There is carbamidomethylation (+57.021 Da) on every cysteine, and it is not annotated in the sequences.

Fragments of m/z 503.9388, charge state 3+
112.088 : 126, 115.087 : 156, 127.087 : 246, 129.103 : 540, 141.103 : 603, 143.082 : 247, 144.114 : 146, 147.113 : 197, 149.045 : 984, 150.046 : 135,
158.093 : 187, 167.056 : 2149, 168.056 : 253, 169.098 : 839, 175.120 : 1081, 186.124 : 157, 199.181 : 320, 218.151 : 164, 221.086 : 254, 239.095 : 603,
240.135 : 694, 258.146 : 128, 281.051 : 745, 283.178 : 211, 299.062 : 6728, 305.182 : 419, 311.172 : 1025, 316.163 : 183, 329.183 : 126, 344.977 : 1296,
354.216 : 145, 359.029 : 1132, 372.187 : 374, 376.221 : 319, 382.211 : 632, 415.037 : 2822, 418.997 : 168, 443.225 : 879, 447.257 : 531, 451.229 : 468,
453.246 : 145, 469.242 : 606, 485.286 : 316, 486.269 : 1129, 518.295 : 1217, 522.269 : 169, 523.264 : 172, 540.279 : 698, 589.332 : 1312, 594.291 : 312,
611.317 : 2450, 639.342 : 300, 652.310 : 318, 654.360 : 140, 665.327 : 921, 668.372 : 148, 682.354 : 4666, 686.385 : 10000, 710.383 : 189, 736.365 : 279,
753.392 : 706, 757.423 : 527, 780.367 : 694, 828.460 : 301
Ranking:
1. [+43.0058]-KEAAPAAAAPAAAASAK | 15%
2. K[+43.0058]EAAPAAAAPAAAASAK | 10%
Measured neutral mass: 1508.795 Da
Peak assignments for the first candidate: {"147.113": "y1", "218.151": "y2", "305.182": "y3", "376.221": "y4", "447.257": "y5", "518.295": "y6", "589.332": "y7", "686.385": "y8", "757.423": "y9", "828.460": "y10", "372.187": "b3", "443.225": "b4", "540.279": "b5", "611.317": "b6", "682.354": "b7", "753.392": "b8", "129.103": "y1-H2O", "668.372": "y8-H2O", "522.269": "b5-H2O", "594.291": "b6-NH3", "665.327": "b7-NH3", "736.365": "b8-NH3", "144.114": "a1", "654.360": "a7", "115.087": "internal-AA-CO", "141.103": "internal-AP-CO", "143.082": "internal-AA", "169.098": "internal-AP", "240.135": "internal-AAP", "311.172": "internal-AAPA", "382.211": "internal-PAAAA", "469.242": "internal-PAAAAS"}

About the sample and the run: This one is from Enterobacter cloacae. Recorded for this sample: strain: ATCC 23355; material: cell lysate; extract: streptavidin enrichment of click-labelled proteins. Peptides were generated by digestion with trypsin. Run on Q Exactive Plus. The software merged each recognised isotope cluster into one peak at charge 1.